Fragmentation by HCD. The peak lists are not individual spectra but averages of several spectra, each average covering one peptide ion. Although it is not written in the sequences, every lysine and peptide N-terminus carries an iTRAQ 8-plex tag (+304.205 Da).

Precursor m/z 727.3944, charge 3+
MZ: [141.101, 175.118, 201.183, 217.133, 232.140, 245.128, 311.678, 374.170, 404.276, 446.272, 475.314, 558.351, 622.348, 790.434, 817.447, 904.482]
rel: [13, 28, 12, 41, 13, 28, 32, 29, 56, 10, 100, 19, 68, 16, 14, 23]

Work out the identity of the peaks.
175.118  y1 +R
232.140  y2 +G
446.272  y4 +TI
817.447  y8
904.482  y9 +S
404.276  b1 +V
475.314  b2 +A
622.348  b3 +M[Oxidation]
790.434  b5 +PA
558.351  b3-CH4SO
217.133  int PF-CO
245.128  int PF
374.170  int PFE

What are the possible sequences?
VAM[Oxidation]PAPFEISSGQVTIGR, 0.99